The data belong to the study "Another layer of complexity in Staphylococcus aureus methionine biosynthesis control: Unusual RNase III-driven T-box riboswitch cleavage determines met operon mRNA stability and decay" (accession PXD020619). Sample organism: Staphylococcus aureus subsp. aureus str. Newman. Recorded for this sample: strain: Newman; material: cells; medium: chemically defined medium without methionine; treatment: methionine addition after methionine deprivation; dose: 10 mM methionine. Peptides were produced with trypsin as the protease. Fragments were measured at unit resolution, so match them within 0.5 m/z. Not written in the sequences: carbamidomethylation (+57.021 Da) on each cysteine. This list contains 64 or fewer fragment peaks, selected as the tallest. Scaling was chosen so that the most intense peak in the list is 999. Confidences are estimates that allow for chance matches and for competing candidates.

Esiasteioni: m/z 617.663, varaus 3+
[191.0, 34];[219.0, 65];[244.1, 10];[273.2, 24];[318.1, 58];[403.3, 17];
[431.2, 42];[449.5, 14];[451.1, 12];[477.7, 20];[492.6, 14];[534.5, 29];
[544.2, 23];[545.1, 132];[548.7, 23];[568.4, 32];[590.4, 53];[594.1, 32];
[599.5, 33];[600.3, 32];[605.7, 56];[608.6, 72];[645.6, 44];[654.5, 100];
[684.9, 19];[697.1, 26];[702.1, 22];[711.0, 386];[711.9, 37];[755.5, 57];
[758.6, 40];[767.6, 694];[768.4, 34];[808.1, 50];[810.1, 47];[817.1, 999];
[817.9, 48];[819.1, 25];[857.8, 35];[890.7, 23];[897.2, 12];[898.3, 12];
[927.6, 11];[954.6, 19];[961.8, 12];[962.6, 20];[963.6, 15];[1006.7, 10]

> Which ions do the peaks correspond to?
a2 (191.0), b2 (219.0), b3 (318.1), b4 (431.2), b5 (544.2), y15(3+) (545.1), b10(2+) (548.7), y11(2+) (590.4), y12(2+) (654.5), y13(2+) (711.0), y7 (755.5), y14(2+) (767.6), y15(2+) (817.1), y16(2+) (890.7)

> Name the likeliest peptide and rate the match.
AFVILQDHTAGDDTLVK[+8.0142]
Estimated confidence: secure

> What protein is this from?
Putative long chain fatty acid-CoA ligase VraA (NWMN_2506, A0A0H3KAL4), residues 469 to 485.

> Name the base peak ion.
For m/z 817.1, the assignment is y15(2+): the last 15 residues (VILQDHTAGDDTLVK), charge 2+.

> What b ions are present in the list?
b2, b3, b4, b5 and b10.